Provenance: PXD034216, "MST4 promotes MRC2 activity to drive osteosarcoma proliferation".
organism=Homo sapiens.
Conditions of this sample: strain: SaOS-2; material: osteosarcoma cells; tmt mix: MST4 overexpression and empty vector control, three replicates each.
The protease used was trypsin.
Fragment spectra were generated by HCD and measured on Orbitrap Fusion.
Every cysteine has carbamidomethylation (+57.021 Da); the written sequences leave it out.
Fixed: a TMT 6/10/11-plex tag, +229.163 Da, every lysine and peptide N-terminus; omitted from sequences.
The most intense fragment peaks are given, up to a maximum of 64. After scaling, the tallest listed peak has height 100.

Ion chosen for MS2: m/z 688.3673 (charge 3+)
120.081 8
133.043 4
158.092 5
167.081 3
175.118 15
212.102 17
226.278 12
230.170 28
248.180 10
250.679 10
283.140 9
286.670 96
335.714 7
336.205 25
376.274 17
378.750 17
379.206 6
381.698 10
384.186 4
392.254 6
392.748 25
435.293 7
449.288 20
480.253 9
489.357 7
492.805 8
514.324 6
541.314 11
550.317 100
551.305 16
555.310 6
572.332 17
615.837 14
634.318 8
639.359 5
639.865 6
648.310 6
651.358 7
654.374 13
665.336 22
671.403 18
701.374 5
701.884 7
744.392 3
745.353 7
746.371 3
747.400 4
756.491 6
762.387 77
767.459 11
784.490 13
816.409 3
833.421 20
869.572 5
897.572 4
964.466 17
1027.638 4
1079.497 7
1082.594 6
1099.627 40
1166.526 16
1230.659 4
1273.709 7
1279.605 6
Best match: RADVILSDMAPNATGFR
Match confidence: almost certain
Molecular formula: C86[13C]4H148N25[15N]O27S; Monoisotopic mass: 2062.0832 Da; Mass error: -1.5 ppm; Intensity explained: 81%; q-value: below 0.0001; Organism: Homo sapiens
Ion assignments: F immonium = 120.081; y1-NH3 = 158.092; y1 = 175.118; int PN = 212.102; intact tag = 230.170; int APN = 283.140; b3²⁺ = 286.670; b4²⁺ = 336.205; y3 = 379.206; y7²⁺ = 381.698; int PNAT = 384.186; b5²⁺ = 392.748; b6²⁺ = 449.288; y4 = 480.253; b7²⁺ = 492.805; b8-H2O²⁺ = 541.314; b8²⁺ = 550.317; b3-NH3 = 555.310; b3 = 572.332; b9²⁺ = 615.837; y6-NH3 = 648.310; b10²⁺ = 651.358; b4-NH3 = 654.374; y6 = 665.336; b4 = 671.403; y7-NH3 = 745.353; a5 = 756.491; y7 = 762.387; b5-NH3 = 767.459; b5 = 784.490; y8-NH3 = 816.409; y8 = 833.421; a6 = 869.572; b6 = 897.572; y9 = 964.466; y10 = 1079.497; b8-NH3 = 1082.594; b8 = 1099.627; y11 = 1166.526; b9 = 1230.659; y12 = 1279.605